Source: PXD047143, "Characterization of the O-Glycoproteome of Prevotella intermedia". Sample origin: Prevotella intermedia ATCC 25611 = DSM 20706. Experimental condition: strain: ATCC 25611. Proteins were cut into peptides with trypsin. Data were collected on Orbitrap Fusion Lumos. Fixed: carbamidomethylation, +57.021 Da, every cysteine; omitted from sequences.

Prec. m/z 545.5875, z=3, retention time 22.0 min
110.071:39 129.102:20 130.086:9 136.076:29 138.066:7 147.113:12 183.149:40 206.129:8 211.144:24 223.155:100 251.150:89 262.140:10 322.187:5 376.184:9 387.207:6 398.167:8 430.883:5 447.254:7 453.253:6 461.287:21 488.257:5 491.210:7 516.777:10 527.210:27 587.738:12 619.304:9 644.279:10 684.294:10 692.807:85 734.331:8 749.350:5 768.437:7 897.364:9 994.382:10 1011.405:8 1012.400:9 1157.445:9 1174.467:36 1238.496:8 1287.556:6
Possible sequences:
* HLPIYNM(+31.99)DKDNDK: fairly high, 90%
Mods: dioxidation on M7
Matched intensity: 85%
Bond coverage: 12 of 12
Measured neutral mass: 1633.741 Da
Order not fixed by the main ion series: none
Fragment matches:
110.071 39 imm. H
129.102 20 y1-H2O+
130.086 9 y1-NH3+
136.076 29 imm. Y
138.066 7 ?
147.113 12 y1+
183.149 40 internal-LP-CO
206.129 8 ?
211.144 24 internal-LP
223.155 100 a2+
251.150 89 b2+
262.140 10 y2+
322.187 5 ?
376.184 9 y3+
387.207 6 ?
398.167 8 ?
430.883 5 ?
447.254 7 ?
453.253 6 ?
461.287 21 b4+
488.257 5 ?
491.210 7 y4+
516.777 10 ?
527.210 27 ?
587.738 12 y9++
619.304 9 y5+
644.279 10 y10++
684.294 10 y11-NH3++
692.807 85 y11++
734.331 8 y6+
749.350 5 y12++
768.437 7 ?
897.364 9 y7+
994.382 10 y8-NH3+
1011.405 8 y8+
1012.400 9 y8+ iso1
1157.445 9 y9-NH3+
1174.467 36 y9+
1238.496 8 ?
1287.556 6 y10+